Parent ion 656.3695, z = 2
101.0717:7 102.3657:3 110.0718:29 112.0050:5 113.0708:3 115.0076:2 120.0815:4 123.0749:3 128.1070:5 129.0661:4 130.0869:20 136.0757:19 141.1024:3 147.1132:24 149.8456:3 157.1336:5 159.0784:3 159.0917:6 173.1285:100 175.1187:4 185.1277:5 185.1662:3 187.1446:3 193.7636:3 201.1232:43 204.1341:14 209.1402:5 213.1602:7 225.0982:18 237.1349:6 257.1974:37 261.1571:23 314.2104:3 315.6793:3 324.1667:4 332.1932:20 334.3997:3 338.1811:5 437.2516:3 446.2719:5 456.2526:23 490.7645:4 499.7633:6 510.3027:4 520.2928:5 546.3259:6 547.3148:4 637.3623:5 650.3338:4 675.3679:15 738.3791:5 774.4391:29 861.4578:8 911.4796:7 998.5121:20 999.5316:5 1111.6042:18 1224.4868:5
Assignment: TVLSHVETLAGGK
Assignment confidence: 0.99
Could also be: none in contention
Modifications: none | Mass error: +3.8 ppm | Explained intensity: 76% | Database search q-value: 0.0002 | Protein match: Histidine--tRNA ligase (hisS, S5ZN09) | Residues: 234-246 | Residues whose order the peaks leave open: T1-V2, T8-L9
Fragment matches: 101.07 is internal AG-CO | 110.07 is immonium H | 129.07 is internal AG | 130.09 is y1-NH3 | 147.11 is y1 | 157.13 is internal LA-CO | 173.13 is a2 | 185.13 is internal LA | 185.17 is internal VL-CO | 201.12 is b2 | 204.13 is y2 | 209.14 is internal HV-CO | 213.16 is internal VL | 225.10 is internal SH | 237.13 is internal HV | 261.16 is y3 | 314.21 is b3 | 324.17 is internal SHV | 332.19 is y4 | 338.18 is y7^2 | 437.25 is internal VLSH | 456.25 is y9^2 | 490.76 is b9^2 | 499.76 is y10^2 | 520.29 is b5-H2O | 546.33 is y6 | 637.36 is b6 | 675.37 is y7 | 774.44 is y8 | 911.48 is y9 | 998.51 is y10 | 1111.60 is y11

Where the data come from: Recorded for this sample: organism: Treponema pedis; material: cell pellet. The protease used was trypsin. Instrument: Q Exactive.